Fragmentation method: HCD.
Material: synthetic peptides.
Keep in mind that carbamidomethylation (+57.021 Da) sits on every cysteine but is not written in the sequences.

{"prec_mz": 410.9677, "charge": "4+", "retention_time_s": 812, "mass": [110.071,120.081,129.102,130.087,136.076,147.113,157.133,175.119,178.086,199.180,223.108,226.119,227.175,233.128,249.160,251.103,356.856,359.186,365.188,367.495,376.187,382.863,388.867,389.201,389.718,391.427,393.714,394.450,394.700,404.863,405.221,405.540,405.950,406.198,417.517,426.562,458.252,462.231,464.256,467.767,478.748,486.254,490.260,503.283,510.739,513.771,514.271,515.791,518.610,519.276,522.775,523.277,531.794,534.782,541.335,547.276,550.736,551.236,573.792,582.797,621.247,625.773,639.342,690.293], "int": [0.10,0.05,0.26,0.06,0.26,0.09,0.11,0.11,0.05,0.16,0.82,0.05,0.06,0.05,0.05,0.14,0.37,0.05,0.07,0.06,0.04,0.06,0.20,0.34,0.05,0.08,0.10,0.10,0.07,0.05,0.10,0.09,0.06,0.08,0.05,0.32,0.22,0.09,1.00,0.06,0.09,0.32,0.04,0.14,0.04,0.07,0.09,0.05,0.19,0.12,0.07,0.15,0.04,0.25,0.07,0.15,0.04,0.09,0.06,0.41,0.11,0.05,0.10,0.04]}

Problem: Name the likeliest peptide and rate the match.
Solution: SYLIAHQKTHTGER [0.99]

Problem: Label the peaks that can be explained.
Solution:
  464.26 y(12)(3+)
  223.11 a(2)
  582.80 y(10)(2+)
  426.56 y(11)(3+)
  136.08 immonium Y
  388.87 y(10)(3+)
  518.61 y(13)(3+)
  199.18 int(LI-CO)
  547.28 y(9)(2+)
  251.10 b(2)
  175.12 y(1)
  639.34 y(11)(2+)
  110.07 immonium H
  462.23 y(4)
  478.75 y(8)(2+)
  365.19 y(9)(3+)
  227.18 int(LI)
  573.79 y(10)-H2O(2+)

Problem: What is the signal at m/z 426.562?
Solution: Peak at m/z 426.562, assigned y(11)(3+): the last 11 residues (IAHQKTHTGER), charge 3+.